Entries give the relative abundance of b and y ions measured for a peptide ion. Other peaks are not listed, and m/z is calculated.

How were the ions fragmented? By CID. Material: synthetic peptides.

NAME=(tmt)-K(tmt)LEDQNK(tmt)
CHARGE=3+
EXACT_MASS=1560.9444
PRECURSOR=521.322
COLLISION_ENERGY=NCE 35
Mass | I | ion
:-: | :-: | :-:
188.642 | 0.010 | y1 2+
294.218 | 0.060 | b1 2+
350.760 | 0.040 | b2 2+
376.276 | 0.100 | y1
415.281 | 0.180 | b3 2+
431.727 | 0.030 | y5 2+
472.794 | 1.000 | b4 2+
488.269 | 0.020 | y6 2+
490.319 | 0.390 | y2
536.824 | 0.080 | b5 2+
587.428 | 0.030 | b1
593.845 | 0.130 | b6 2+
618.377 | 0.420 | y3
700.512 | 0.020 | b2
733.404 | 0.090 | y4
829.555 | 0.020 | b3
862.447 | 0.030 | y5
944.582 | 0.040 | b4
975.531 | 0.020 | y6
END

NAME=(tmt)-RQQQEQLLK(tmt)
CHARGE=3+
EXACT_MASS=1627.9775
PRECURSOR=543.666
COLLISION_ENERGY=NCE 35
Mass | I | ion
:-: | :-: | :-:
188.642 | 0.022 | y1 2+
245.184 | 0.022 | y2 2+
257.669 | 0.067 | b2 2+
301.726 | 0.044 | y3 2+
321.698 | 0.067 | b3 2+
365.755 | 0.044 | y4 2+
376.276 | 0.844 | y1
386.271 | 0.156 | b1
430.276 | 0.244 | y5 2+
450.248 | 0.422 | b5 2+
489.360 | 0.711 | y2
494.305 | 0.178 | y6 2+
514.330 | 1.000 | b2
558.335 | 0.044 | y7 2+
570.820 | 0.267 | b7 2+
602.444 | 0.311 | y3
622.364 | 0.022 | y8 2+
627.362 | 0.222 | b8 2+
642.388 | 0.067 | b3
730.502 | 0.289 | y4
770.447 | 0.022 | b4
859.545 | 0.044 | y5
899.490 | 0.044 | b5
1027.548 | 0.022 | b6
END

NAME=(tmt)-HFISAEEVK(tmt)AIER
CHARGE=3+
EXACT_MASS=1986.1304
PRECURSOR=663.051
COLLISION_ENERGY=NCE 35
Mass | I | ion
:-: | :-: | :-:
357.710 | 0.044 | b4 2+
367.229 | 0.156 | b1
457.750 | 0.067 | b6 2+
472.808 | 0.289 | y6 2+
488.283 | 0.067 | y4
514.298 | 0.200 | b2
522.272 | 0.089 | b7 2+
537.329 | 0.289 | y7 2+
571.806 | 0.044 | b8 2+
601.851 | 0.044 | y8 2+
627.382 | 0.244 | b3
637.369 | 0.111 | y9 2+
680.885 | 0.178 | y10 2+
714.414 | 0.089 | b4
737.427 | 0.222 | y11 2+
750.435 | 0.333 | b9 2+
785.451 | 0.222 | b5
810.962 | 1.000 | y12 2+
842.495 | 0.222 | b11 2+
845.541 | 0.044 | y5
907.017 | 0.911 | b12 2+
914.493 | 0.422 | b6
944.609 | 0.044 | y6
1043.536 | 0.089 | b7
1073.652 | 0.022 | y7
1360.763 | 0.044 | y10
END

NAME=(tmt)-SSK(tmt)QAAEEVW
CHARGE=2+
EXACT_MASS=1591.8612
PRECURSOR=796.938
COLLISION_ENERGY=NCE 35
Mass | I | ion
:-: | :-: | :-:
480.798 | 0.030 | b5 2+
516.316 | 0.070 | b6 2+
580.837 | 0.210 | b7 2+
645.359 | 1.000 | b8 2+
694.893 | 0.750 | b9 2+
704.325 | 0.050 | y6
761.492 | 0.020 | b3
889.551 | 0.010 | b4
960.588 | 0.010 | b5
1031.625 | 0.020 | b6
1160.668 | 0.020 | b7
1289.710 | 0.010 | b8
END

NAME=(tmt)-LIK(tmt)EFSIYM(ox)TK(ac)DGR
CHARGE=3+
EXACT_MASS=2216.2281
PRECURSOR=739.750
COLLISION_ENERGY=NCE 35
Mass | I | ion
:-: | :-: | :-:
232.140 | 0.310 | y2
343.254 | 0.110 | b1
347.167 | 0.020 | y3
407.302 | 0.100 | b3 2+
456.338 | 0.110 | b2
464.713 | 0.010 | y7 2+
471.823 | 0.350 | b4 2+
517.273 | 0.060 | y4
521.255 | 0.010 | y8 2+
545.357 | 0.380 | b5 2+
588.873 | 0.470 | b6 2+
618.321 | 0.110 | y5
638.306 | 0.020 | y10 2+
645.415 | 0.480 | b7 2+
702.827 | 0.090 | y11 2+
726.947 | 0.370 | b8 2+
765.356 | 0.060 | y6
800.465 | 0.140 | b9 2+
813.596 | 0.020 | b3
850.989 | 0.070 | b10 2+
881.456 | 0.090 | y12 2+
928.419 | 0.140 | y7
936.041 | 0.060 | b11 2+
937.998 | 0.140 | y13 2+
942.639 | 0.030 | b4
993.555 | 1.000 | b12 2+
1022.065 | 0.070 | b13 2+
1041.503 | 0.040 | y8
1089.707 | 0.020 | b5
1128.535 | 0.050 | y9
1176.739 | 0.020 | b6
1275.604 | 0.040 | y10
1289.823 | 0.050 | b7
1452.887 | 0.020 | b8
END

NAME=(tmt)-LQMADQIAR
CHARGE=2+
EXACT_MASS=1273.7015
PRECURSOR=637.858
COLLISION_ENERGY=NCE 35
Mass | I | ion
:-: | :-: | :-:
244.153 | 0.010 | y4 2+
246.156 | 0.010 | y2
343.254 | 0.140 | b1
359.240 | 0.010 | y3
471.313 | 0.170 | b2
487.299 | 0.950 | y4
602.353 | 0.150 | b3
673.390 | 0.180 | b4
788.417 | 1.000 | b5
804.403 | 0.110 | y7
916.476 | 0.230 | b6
932.462 | 0.200 | y8
1029.560 | 0.120 | b7
1100.597 | 0.140 | b8
END

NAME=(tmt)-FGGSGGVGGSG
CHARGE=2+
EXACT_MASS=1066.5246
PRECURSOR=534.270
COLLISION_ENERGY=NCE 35
Mass | I | ion
:-: | :-: | :-:
163.071 | 0.080 | y2
220.093 | 0.080 | y3
277.114 | 0.240 | y4
376.183 | 0.160 | y5
377.239 | 0.080 | b1
433.204 | 0.120 | y6
490.226 | 0.200 | y7
491.282 | 0.240 | b3
577.258 | 0.080 | y8
578.314 | 0.120 | b4
635.335 | 0.120 | b5
691.301 | 0.080 | y10
692.357 | 0.120 | b6
791.425 | 1.000 | b7
848.446 | 0.440 | b8
905.468 | 0.320 | b9
END

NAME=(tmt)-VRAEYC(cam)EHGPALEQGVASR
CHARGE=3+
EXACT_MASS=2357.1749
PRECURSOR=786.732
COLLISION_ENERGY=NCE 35
Mass | I | ion
:-: | :-: | :-:
329.239 | 0.020 | b1
333.188 | 0.020 | y3
343.213 | 0.030 | b4 2+
432.257 | 0.020 | y4
485.340 | 0.010 | b2
489.278 | 0.060 | y5
504.760 | 0.050 | b6 2+
514.280 | 0.050 | y10 2+
542.791 | 0.030 | y11 2+
556.377 | 0.020 | b3
569.282 | 0.160 | b7 2+
611.320 | 0.110 | y12 2+
617.337 | 0.170 | y6
637.811 | 0.480 | b8 2+
666.322 | 0.390 | b9 2+
675.842 | 0.050 | y13 2+
685.419 | 0.050 | b4
714.848 | 0.070 | b10 2+
746.379 | 0.260 | y7
750.367 | 1.000 | b11 2+
755.857 | 0.210 | y14 2+
806.909 | 0.040 | b12 2+
837.389 | 0.050 | y15 2+
848.483 | 0.030 | b5
859.463 | 0.130 | y8
871.430 | 0.150 | b13 2+
930.500 | 0.060 | y9
935.459 | 0.040 | b14 2+
963.970 | 0.040 | b15 2+
1008.513 | 0.020 | b6
1013.504 | 0.040 | b16 2+
1015.479 | 0.020 | y18 2+
1027.553 | 0.380 | y10
1049.023 | 0.050 | b17 2+
1084.575 | 0.410 | y11
1092.539 | 0.050 | b18 2+
1137.556 | 0.140 | b7
1221.633 | 0.050 | y12
1274.615 | 0.080 | b8
1331.636 | 0.040 | b9
END

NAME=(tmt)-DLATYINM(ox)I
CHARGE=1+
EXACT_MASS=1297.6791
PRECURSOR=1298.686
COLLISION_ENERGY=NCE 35
Mass | I | ion
:-: | :-: | :-:
458.281 | 0.090 | b2
529.318 | 0.180 | b3
630.366 | 0.210 | b4
793.429 | 0.640 | b5
906.513 | 1.000 | b6
954.496 | 0.040 | y8
1020.556 | 0.450 | b7
1167.592 | 0.700 | b8
END